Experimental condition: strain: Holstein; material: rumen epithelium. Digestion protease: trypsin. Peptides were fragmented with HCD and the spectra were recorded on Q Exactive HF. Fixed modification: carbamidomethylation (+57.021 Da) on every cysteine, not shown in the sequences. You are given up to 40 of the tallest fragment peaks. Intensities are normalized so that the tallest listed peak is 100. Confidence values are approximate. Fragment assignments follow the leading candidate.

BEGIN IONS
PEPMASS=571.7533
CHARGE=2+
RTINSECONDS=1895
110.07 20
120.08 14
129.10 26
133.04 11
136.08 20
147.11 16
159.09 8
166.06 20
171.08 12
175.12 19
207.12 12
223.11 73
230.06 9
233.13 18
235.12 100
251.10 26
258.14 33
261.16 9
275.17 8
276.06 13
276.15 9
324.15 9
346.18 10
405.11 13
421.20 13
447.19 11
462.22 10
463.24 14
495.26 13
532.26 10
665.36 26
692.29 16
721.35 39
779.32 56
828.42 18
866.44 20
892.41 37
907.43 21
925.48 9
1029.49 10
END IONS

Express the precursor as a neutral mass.
1141.492 Da. Working: subtract the proton mass 1.00728 from the m/z, then multiply by 2.

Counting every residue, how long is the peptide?
9 residues in total.

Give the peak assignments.
m/z 175.12: y(1)
m/z 346.18: y(3)
m/z 532.26: y(4)
m/z 692.29: y(5)
m/z 779.32: y(6)
m/z 892.41: y(7)
m/z 251.10: b(2)
m/z 223.11: a(2)
m/z 133.04: immonium C(cam)
m/z 136.08: immonium Y
m/z 159.09: immonium W

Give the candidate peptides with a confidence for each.
SYLSCWGNR
How sure: confident
Other contenders: none

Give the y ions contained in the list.
y1, y3, y4, y5, y6 and y7.

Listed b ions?
b2.

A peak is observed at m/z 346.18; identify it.
m/z: 346.18 | Ion: y(3) | Description: the last 3 residues (GNR), charge 1+

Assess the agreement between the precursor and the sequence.
Expected m/z 571.7560; deviation -4.7 ppm.